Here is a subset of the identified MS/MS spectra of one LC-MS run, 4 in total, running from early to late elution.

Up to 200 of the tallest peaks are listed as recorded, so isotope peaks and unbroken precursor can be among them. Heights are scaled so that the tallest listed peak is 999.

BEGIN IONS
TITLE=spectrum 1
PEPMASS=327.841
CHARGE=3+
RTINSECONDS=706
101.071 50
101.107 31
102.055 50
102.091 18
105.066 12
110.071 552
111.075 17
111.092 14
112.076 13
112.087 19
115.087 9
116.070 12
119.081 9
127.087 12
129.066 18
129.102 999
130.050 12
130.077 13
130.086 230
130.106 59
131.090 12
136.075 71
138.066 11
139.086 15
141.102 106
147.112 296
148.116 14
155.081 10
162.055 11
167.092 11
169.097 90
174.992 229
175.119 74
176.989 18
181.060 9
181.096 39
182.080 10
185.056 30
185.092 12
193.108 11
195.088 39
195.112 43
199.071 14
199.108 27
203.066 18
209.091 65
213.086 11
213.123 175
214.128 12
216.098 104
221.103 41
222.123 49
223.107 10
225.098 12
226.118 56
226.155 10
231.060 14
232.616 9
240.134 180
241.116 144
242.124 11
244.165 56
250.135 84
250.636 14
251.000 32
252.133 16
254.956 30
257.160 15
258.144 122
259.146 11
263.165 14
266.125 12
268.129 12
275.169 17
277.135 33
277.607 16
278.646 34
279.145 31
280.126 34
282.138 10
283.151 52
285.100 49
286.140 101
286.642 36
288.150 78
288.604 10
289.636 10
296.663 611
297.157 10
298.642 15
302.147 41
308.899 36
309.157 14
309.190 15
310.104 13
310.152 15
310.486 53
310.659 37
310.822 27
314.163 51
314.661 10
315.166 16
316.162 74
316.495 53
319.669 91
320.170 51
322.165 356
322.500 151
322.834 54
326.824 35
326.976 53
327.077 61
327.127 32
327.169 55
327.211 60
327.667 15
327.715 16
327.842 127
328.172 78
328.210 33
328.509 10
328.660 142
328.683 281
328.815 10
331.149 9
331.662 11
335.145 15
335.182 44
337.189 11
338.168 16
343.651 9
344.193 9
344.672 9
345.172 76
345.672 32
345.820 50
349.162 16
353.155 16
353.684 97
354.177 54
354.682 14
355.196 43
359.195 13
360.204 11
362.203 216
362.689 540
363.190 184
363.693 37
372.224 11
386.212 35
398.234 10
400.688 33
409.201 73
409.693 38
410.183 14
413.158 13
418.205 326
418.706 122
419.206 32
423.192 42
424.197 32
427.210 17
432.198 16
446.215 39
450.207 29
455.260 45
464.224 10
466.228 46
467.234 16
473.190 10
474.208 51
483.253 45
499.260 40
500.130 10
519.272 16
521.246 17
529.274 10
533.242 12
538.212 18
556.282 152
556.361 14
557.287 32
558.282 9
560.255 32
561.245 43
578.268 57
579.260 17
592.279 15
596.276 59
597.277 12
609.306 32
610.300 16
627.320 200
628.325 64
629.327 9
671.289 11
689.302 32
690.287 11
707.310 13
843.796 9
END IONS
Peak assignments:
mz,ion
147.112,y1
275.169,y2
362.203,y3
499.260,y4
250.135,y4 2+
556.282,y5
278.646,y5 2+
627.320,y6
314.163,y6 2+
362.689,y7 2+
427.210,y8 2+
258.144,b2
355.196,b3
483.253,b5
310.659,b6 2+
354.177,b7 2+
418.205,b8 2+
129.102,y1-H2O
130.086,y1-NH3
257.160,y2-H2O
344.193,y3-H2O
345.172,y3-NH3
609.306,y6-H2O
353.684,y7-H2O 2+
240.134,b2-H2O
241.116,b2-NH3
337.189,b3-H2O
338.168,b3-NH3
169.097,b3-H2O 2+
409.201,b4-NH3
466.228,b5-NH3
302.147,b6-NH3 2+
409.693,b8-NH3 2+
101.107,a1
455.260,a5
322.165,precursor-NH3 3+
327.842,precursor 3+
129.066,internal AG
167.092,internal GH-CO
195.088,internal GH
216.098,internal SQ
225.098,internal HS
226.118,internal PAG
266.125,internal AGH
335.145,internal HSQ-H2O
353.155,internal HSQ
450.207,internal PAGHS
578.268,internal PAGHSQ
101.071,imm. Q
102.055,imm. E
110.071,imm. H
111.075,imm. H iso1
131.090,y1-NH3 iso1
148.116,y1 iso1
250.636,y4 2+ iso1
259.146,b2 iso1
314.661,y6 2+ iso1
322.500,precursor-NH3 3+ iso1
322.834,precursor-NH3 3+ iso2
354.682,b7 2+ iso1
363.190,y7 2+ iso1
363.693,y7 2+ iso2
418.706,b8 2+ iso1
419.206,b8 2+ iso2
467.234,b5-NH3 iso1
557.287,y5 iso1
628.325,y6 iso1
629.327,y6 iso2
Match: KEPAGHSQK
Confidence: 0.99
Other possibilities: n/a
Modified residues: none

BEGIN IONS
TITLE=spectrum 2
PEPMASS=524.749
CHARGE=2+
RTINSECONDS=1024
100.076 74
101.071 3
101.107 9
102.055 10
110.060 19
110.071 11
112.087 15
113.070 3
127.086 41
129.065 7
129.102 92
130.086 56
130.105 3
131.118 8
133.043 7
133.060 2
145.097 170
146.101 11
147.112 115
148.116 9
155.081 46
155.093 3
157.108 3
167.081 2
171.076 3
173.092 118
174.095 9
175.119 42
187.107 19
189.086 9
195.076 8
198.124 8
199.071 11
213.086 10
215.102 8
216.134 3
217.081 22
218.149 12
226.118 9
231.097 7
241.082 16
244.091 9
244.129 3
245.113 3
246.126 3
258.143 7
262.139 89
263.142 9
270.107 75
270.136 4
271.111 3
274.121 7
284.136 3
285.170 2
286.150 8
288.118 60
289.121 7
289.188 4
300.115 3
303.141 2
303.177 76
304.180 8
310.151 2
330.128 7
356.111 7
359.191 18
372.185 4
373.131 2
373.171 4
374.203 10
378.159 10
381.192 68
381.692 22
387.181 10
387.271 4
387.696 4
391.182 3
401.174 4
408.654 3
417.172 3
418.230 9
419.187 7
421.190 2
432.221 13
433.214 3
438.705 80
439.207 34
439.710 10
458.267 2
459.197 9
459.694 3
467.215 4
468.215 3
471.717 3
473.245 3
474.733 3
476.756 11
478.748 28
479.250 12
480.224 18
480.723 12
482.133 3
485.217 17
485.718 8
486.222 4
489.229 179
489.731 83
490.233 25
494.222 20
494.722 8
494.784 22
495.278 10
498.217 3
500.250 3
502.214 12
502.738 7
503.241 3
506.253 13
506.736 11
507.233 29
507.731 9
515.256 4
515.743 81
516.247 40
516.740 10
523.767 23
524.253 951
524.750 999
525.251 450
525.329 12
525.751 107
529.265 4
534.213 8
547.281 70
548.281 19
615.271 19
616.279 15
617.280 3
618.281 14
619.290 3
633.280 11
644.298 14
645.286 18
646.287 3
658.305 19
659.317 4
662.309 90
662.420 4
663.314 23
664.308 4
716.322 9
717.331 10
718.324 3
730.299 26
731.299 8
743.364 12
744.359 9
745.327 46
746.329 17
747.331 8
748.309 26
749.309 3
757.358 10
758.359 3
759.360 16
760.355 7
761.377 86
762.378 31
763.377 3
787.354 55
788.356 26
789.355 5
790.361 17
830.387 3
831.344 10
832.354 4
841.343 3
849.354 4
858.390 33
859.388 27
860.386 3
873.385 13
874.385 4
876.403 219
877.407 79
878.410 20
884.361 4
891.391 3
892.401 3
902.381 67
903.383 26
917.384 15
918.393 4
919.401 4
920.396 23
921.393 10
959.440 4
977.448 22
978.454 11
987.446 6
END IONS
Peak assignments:
mz,ion
147.112,y1
262.139,y2
391.182,y3
547.281,y4
662.309,y5
761.377,y6
381.192,y6 2+
876.403,y7
438.705,y7 2+
977.448,y8
489.229,y8 2+
173.092,b2
288.118,b3
502.214,b5
787.354,b7
902.381,b8
129.102,y1-H2O
130.086,y1-NH3
244.129,y2-H2O
245.113,y2-NH3
373.171,y3-H2O
644.298,y5-H2O
645.286,y5-NH3
743.364,y6-H2O
372.185,y6-H2O 2+
858.390,y7-H2O
959.440,y8-H2O
480.224,y8-H2O 2+
155.081,b2-H2O
270.107,b3-H2O
145.097,a2
759.360,a7
874.385,a8
515.743,precursor-H2O 2+
524.750,precursor 2+
187.107,internal DV-CO
189.086,internal TD-CO
199.071,internal TD-H2O
215.102,internal DV
217.081,internal TD
286.150,internal RE
330.128,internal DVD
401.174,internal DRE
101.107,imm. K
102.055,imm. E
112.087,imm. R-NH3
130.105,y1-H2O iso1
146.101,a2 iso1
148.116,y1 iso1
174.095,b2 iso1
263.142,y2 iso1
271.111,b3-H2O iso1
289.121,b3 iso1
381.692,y6 2+ iso1
439.207,y7 2+ iso1
439.710,y7 2+ iso2
480.723,y8-H2O 2+ iso1
489.731,y8 2+ iso1
490.233,y8 2+ iso2
516.247,precursor-H2O 2+ iso1
525.251,precursor 2+ iso1
525.751,precursor 2+ iso2
548.281,y4 iso1
646.287,y5-NH3 iso1
663.314,y5 iso1
762.378,y6 iso1
763.377,y6 iso2
788.356,b7 iso1
789.355,b7 iso2
859.388,y7-H2O iso1
860.386,y7-H2O iso2
877.407,y7 iso1
878.410,y7 iso2
903.383,b8 iso1
978.454,y8 iso1
Match: ATDVDREDK
Confidence: 0.99
Other possibilities: n/a
Modified residues: none

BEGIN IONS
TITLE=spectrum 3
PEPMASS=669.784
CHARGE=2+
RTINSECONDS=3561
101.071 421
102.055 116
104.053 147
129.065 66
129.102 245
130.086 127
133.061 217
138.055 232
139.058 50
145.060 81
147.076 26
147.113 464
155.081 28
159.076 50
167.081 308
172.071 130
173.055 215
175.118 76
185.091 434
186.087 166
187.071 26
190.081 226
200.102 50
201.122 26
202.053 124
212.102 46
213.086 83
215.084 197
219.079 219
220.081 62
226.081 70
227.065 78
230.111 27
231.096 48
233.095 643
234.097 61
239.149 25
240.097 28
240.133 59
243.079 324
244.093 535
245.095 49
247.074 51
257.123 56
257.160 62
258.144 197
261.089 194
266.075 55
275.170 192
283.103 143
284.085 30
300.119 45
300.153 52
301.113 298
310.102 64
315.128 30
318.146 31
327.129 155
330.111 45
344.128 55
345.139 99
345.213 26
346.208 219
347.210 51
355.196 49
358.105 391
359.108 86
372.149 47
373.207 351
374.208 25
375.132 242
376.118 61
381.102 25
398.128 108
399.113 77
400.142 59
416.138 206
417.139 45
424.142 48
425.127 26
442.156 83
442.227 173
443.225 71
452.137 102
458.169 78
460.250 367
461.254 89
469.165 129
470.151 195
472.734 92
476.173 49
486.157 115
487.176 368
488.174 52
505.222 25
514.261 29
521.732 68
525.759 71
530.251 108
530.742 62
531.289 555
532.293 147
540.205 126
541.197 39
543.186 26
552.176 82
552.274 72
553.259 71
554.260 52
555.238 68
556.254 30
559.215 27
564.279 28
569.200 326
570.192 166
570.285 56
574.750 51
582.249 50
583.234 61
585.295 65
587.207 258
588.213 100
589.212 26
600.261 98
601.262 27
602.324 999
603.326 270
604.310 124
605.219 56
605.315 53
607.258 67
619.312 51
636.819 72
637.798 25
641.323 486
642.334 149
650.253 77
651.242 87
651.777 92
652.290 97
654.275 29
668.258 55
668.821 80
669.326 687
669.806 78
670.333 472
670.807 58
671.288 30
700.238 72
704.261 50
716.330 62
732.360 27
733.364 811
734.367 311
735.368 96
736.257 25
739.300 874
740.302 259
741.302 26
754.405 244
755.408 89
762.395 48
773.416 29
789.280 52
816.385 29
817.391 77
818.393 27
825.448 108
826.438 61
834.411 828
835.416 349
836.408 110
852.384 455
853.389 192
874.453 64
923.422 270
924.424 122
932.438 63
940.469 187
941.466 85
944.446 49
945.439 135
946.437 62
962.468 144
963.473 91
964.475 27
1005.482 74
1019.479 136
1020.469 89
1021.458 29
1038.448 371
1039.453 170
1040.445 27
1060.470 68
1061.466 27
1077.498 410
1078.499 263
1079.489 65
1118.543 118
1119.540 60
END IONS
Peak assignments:
mz,ion
147.113,y1
275.170,y2
346.208,y3
460.250,y4
531.289,y5
602.324,y6
733.364,y7
834.411,y8
962.468,y9
1077.498,y10
261.089,b2
376.118,b3
605.219,b5
736.257,b6
129.102,y1-H2O
130.086,y1-NH3
257.160,y2-H2O
258.144,y2-NH3
514.261,y5-NH3
585.295,y6-NH3
817.391,y8-NH3
945.439,y9-NH3
472.734,y9-H2O 2+
1060.470,y10-NH3
530.251,y10-H2O 2+
530.742,y10-NH3 2+
243.079,b2-H2O
358.105,b3-H2O
587.207,b5-H2O
102.055,a1
233.095,a2
257.123,internal AAN
327.129,internal DQT-H2O
345.139,internal DQT
375.132,internal MDQ
101.071,imm. Q
104.053,imm. M
234.097,a2 iso1
347.210,y3 iso1
359.108,b3-H2O iso1
461.254,y4 iso1
532.293,y5 iso1
588.213,b5-H2O iso1
589.212,b5-H2O iso2
603.326,y6 iso1
734.367,y7 iso1
735.368,y7 iso2
818.393,y8-NH3 iso1
835.416,y8 iso1
946.437,y9-NH3 iso1
963.473,y9 iso1
964.475,y9 iso2
1061.466,y10-NH3 iso1
1078.499,y10 iso1
Match: EMDQTMAANAQK isolated at M+1
Confidence: 0.90
Other possibilities: n/a
Modified residues: none

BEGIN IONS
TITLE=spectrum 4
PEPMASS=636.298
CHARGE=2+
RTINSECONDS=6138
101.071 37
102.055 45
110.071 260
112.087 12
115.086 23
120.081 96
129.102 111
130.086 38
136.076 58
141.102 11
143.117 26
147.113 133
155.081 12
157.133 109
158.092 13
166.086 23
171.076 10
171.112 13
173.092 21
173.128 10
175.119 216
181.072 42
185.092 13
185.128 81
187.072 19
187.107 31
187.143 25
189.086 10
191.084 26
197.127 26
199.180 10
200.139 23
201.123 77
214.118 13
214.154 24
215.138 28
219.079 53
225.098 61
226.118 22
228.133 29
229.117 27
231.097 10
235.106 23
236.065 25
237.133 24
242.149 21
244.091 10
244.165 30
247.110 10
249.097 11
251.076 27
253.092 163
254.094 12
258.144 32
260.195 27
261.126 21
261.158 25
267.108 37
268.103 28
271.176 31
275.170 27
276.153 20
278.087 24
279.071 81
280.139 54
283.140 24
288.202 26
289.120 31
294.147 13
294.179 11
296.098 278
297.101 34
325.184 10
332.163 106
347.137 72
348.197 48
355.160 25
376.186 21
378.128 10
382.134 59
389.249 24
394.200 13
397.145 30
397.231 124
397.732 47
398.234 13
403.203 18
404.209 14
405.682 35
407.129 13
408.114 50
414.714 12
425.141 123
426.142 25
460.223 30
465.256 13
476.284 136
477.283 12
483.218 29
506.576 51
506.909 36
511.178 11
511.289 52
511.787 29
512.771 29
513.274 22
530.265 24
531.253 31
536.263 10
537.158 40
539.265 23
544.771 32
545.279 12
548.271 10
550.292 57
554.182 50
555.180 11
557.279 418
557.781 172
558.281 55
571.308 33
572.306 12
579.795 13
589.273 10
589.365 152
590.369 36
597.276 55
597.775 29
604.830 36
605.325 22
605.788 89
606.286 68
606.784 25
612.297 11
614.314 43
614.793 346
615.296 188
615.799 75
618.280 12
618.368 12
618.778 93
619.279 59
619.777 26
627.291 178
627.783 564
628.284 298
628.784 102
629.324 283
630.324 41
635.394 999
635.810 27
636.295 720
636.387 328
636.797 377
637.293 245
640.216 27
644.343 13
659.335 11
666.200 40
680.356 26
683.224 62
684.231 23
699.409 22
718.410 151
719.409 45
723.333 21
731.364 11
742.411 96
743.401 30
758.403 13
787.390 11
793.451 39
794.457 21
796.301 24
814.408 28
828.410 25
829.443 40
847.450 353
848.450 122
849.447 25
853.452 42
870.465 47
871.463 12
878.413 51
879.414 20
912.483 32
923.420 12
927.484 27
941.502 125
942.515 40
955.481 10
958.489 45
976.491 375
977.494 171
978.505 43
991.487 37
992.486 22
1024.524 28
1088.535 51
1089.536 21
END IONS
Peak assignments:
mz,ion
175.119,y1
288.202,y2
389.249,y3
476.284,y4
589.365,y5
718.410,y6
847.450,y7
976.491,y8
557.279,y9 2+
296.098,b2
425.141,b3
554.182,b4
683.224,b5
796.301,b6
158.092,y1-NH3
271.176,y2-NH3
829.443,y7-H2O
958.489,y8-H2O
548.271,y9-H2O 2+
278.087,b2-H2O
279.071,b2-NH3
407.129,b3-H2O
408.114,b3-NH3
537.158,b4-NH3
666.200,b5-NH3
268.103,a2
397.145,a3
627.291,precursor-H2O 2+
627.783,precursor-NH3 2+
636.295,precursor 2+
171.076,internal ST-H2O
173.128,internal IS-CO
187.143,internal TL-CO
189.086,internal ST
197.127,internal TL-H2O
201.123,internal IS
215.138,internal TL
249.097,internal HE-H2O
267.108,internal HE
102.055,imm. E
110.071,imm. H
112.087,imm. R-NH3
297.101,b2 iso1
426.142,b3 iso1
477.283,y4 iso1
557.781,y9 2+ iso1
558.281,y9 2+ iso2
590.369,y5 iso1
628.284,precursor-NH3 2+ iso1
628.784,precursor-NH3 2+ iso2
636.797,precursor 2+ iso1
637.293,precursor 2+ iso2
684.231,b5 iso1
719.409,y6 iso1
848.450,y7 iso1
849.447,y7 iso2
977.494,y8 iso1
978.505,y8 iso2
Match: (+43.01)-N(+0.98)HEEEISTLR
Confidence: 0.99
Other possibilities: n/a
Modified residues: carbamylation on the N-terminus and deamidation on N1
Probable co-eluting peptide: AIM(+15.99)AQLPQEQK (2+, m/z 636.84): y1 147.113, b2 185.128, y2 275.170, b3 332.163, b4 403.203, y5 629.324, b6 644.343, y6 742.411, y7 870.465, y8 941.502, y9 1088.535

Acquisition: Organism(s): Homo sapiens. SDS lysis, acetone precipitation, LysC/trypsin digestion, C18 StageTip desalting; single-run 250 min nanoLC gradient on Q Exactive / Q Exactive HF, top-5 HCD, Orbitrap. The sample: material: primary fallopian tube epithelial cells. Protease used: trypsin. Fragment ions were generated by HCD.